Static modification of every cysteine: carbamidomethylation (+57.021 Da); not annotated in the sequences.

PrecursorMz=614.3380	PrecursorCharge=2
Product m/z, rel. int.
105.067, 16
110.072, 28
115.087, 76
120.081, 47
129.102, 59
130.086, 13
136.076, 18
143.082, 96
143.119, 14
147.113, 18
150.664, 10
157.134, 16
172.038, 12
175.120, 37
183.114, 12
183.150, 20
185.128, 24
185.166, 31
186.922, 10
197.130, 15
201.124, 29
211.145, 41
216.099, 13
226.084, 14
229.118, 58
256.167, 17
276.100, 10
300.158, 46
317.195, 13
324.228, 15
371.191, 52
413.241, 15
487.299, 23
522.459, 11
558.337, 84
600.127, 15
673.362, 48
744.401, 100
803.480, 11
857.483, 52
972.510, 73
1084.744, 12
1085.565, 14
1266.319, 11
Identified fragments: 175.120 = y1 +R, 317.195 = y3 +AA, 487.299 = y5 +GI, 558.337 = y6 +A, 673.362 = y7 +D, 744.401 = y8 +A, 857.483 = y9 +L, 972.510 = y10 +D, 143.082 = b2 +AA, 256.167 = b3 +L, 371.191 = b4 +D, 115.087 = a2, 157.134 = AL-CO internal, 185.128 = AL internal, 201.124 = LD-CO internal, 229.118 = LD internal, 300.158 = ALD internal, 413.241 = ALDL internal
Peptide: AALDLADAGIAAR, 0.99
Mods: none | Elemental formula: C52H90N16O18 | Calculated monoisotopic mass: 1226.6619 Da | Precursor error: -0.4 ppm | Matched intensity: 64% | Cleavages seen: 9 of 12 | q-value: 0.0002 | Observed mass: 1226.661 Da

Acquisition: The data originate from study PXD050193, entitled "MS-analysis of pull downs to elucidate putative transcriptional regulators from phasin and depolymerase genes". The sample was prepared from Cupriavidus necator H16. The sample: strain: Re2058/pCB113 (derived from H16); material: promoter pull-down eluate from crude protein extract; medium: mineral salts medium with canola oil and urea; treatment: promoter DNA pull-down. The digest was prepared with trypsin. MS used: Q Exactive HF. Where isotope peaks gave a fragment's charge, it was converted to its singly charged m/z.